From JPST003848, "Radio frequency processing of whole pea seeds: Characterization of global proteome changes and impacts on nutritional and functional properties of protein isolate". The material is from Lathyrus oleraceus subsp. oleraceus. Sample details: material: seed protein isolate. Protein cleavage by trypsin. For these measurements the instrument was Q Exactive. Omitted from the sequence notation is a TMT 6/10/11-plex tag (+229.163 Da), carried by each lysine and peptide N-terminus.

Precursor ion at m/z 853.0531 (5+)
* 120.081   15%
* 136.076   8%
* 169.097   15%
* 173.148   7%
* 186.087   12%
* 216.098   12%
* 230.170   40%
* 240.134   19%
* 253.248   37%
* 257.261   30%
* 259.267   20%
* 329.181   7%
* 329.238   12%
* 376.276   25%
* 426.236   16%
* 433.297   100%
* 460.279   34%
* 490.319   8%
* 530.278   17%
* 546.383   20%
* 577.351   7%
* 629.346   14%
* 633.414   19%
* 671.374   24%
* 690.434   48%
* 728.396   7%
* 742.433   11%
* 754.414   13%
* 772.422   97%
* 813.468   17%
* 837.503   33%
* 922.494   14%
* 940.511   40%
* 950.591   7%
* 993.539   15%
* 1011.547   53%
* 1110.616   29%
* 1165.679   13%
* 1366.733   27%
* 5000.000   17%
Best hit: VMPNTPAAVGQAASVMSLGGAATEEDANLISQLFGSIGK
Match confidence: 90%
Other possibilities: none
PTMs: only the fixed ones
Mass error: +2.7 ppm
Matched intensity: 77%
Backbone bonds with an ion: 16 of 38
Protein: Pyrroline-5-carboxylate reductase (PROC, Q04708)
Residues: 124-162
Neutral mass: 4260.229 Da
Order taken from the database: P3-N4, P6-A7, G10-A12, A13-I30, S31-Q32
Marked peaks:
* 120.081   15% <imm. F>
* 136.076   8% <unknown>
* 169.097   15% <internal PA>
* 173.148   7% <unknown>
* 186.087   12% <internal GQ>
* 216.098   12% <internal NT>
* 230.170   40% <tag ion>
* 240.134   19% <internal PAA>
* 253.248   37% <unknown>
* 257.261   30% <unknown>
* 259.267   20% <unknown>
* 329.181   7% <internal ISQ>
* 329.238   12% <b1>
* 376.276   25% <y1>
* 426.236   16% <unknown>
* 433.297   100% <y2>
* 460.279   34% <b2>
* 490.319   8% <unknown>
* 530.278   17% <unknown>
* 546.383   20% <y3>
* 577.351   7% <unknown>
* 629.346   14% <unknown>
* 633.414   19% <y4>
* 671.374   24% <b4>
* 690.434   48% <y5>
* 728.396   7% <unknown>
* 742.433   11% <unknown>
* 754.414   13% <b5-18>
* 772.422   97% <b5>
* 813.468   17% <unknown>
* 837.503   33% <y6>
* 922.494   14% <b7-18>
* 940.511   40% <b7>
* 950.591   7% <y7>
* 993.539   15% <b8-18>
* 1011.547   53% <b8>
* 1110.616   29% <b9>
* 1165.679   13% <y9>
* 1366.733   27% <b12>
* 5000.000   17% <unknown>